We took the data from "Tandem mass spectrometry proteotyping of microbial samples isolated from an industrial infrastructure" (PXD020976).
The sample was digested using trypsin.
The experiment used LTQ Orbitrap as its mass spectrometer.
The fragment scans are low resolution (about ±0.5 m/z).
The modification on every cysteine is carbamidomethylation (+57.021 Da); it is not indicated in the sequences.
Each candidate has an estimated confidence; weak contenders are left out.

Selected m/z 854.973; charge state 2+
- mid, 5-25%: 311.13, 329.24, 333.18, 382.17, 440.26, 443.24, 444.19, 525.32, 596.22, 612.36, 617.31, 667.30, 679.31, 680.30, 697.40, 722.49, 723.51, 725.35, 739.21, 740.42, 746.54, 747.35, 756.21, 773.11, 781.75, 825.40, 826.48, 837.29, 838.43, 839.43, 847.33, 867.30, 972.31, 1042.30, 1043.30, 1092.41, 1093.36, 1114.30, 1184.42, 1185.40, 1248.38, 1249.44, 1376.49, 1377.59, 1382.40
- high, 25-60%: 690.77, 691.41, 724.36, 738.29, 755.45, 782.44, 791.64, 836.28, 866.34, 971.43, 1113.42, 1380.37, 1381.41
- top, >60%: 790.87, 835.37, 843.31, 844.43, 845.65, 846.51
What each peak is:
845.65: precursor-H2O^2
843.31: y7
790.87: y15^2
738.29: b8
971.43: y8
866.34: b9
1113.42: y10
755.45: y14^2
690.77: y13^2
1184.42: y11
781.75: b15^2 or y15-H2O^2
1042.30: y9
1092.41: b11
617.31: y5
972.31: y8 13C
1376.49: b14
667.30: b7
1114.30: y10 13C
596.22: b6
1185.40: y11 13C
1093.36: b11 13C
311.13: b3-H2O
867.30: b9 13C
525.32: b5
739.21: b8 13C
1377.59: b14 13C
1043.30: y9 13C
333.18: y2
443.24: y3-H2O
Shortlist:
- KAEPVAAAKPEGVQWK	99%
Molecular formula: C78H125N21O22; Calculated monoisotopic mass: 1707.9308 Da; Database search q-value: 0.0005; Precursor neutral mass: 1707.931 Da; Order not fixed by the main ion series: P4-V5, P10-E11, G12-Q14, W15-K16